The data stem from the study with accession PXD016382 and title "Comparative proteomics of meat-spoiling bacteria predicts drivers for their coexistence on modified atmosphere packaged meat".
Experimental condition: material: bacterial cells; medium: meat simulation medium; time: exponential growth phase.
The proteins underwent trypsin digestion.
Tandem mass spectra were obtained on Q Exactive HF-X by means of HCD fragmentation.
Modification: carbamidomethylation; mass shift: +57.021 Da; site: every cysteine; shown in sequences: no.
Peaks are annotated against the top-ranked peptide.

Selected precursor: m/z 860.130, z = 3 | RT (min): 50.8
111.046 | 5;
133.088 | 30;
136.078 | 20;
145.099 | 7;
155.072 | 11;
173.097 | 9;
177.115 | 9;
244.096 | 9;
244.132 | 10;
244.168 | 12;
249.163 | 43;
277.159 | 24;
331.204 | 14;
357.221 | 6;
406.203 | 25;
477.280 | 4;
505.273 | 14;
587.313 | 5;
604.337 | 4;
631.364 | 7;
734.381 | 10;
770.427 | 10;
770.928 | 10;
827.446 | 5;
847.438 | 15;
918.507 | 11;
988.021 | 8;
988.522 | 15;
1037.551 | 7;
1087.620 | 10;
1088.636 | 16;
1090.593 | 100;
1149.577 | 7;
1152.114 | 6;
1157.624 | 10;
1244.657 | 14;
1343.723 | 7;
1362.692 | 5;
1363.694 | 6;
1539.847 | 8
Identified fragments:
m/z 1157.624: y_10
m/z 1244.657: y_11 +S
m/z 1343.723: y_12 +V
m/z 1539.847: y_14 +PV
m/z 770.427: y_14++
m/z 827.446: y_15++ +N
m/z 988.021: y_18++ +GTY
m/z 1037.551: y_19++ +V
m/z 277.159: b_2 +YI
m/z 406.203: b_3 +E
m/z 505.273: b_4 +V
m/z 604.337: b_5 +V
m/z 1152.114: b_21++
m/z 249.163: a_2
m/z 477.280: a_4
m/z 357.221: EVK internal
m/z 136.078: imm Y
m/z 770.928: y_14++ M+1
m/z 988.522: y_18++ M+1
Peptide: YIEVVGTYNPVVSPAEVKVEEEK, highly likely
Chemical formula: C117H184N26O39
Calculated mass: 2577.3214 Da
Explained intensity: 44%
Neutral mass: 2577.368 Da